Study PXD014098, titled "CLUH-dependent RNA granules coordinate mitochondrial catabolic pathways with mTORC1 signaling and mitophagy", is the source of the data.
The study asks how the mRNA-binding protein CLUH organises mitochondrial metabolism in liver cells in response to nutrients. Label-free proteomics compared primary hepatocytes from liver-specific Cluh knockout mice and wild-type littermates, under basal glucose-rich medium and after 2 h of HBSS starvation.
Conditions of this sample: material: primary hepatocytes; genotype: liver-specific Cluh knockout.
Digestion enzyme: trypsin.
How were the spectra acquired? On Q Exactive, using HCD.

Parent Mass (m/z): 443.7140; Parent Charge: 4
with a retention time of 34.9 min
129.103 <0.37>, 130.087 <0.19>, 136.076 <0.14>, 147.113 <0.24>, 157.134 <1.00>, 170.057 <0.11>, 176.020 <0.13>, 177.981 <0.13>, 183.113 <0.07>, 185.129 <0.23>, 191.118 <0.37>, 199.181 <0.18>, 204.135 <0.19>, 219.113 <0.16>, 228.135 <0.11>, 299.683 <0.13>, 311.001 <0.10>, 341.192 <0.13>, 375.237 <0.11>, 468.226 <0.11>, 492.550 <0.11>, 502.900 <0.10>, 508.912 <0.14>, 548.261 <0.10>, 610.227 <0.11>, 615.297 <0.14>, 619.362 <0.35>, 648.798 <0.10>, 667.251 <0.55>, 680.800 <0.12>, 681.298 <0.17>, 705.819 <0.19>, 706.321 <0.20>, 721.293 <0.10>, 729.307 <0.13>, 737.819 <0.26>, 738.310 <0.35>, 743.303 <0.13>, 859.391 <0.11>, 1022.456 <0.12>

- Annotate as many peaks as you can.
  147.113 y1 +K, 204.135 y2 +G, 341.192 y3 +H, 859.391 y7, 1022.456 y8 +Y, 737.819 y12²⁺, 185.129 b2 +AL, 129.103 y1-H2O, 130.087 y1-NH3, 705.819 y12-CH4SO²⁺, 729.307 y12-NH3²⁺, 157.134 a2, 136.076 Y immonium, 706.321 y12-CH4SO²⁺ isotope

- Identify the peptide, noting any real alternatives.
  ALLNNSHYYHM(+15.99)AHGK - very strong

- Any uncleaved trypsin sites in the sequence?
  No.

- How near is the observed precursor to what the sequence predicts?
  The deviation from the calculated m/z of 443.7138 is +0.5 ppm.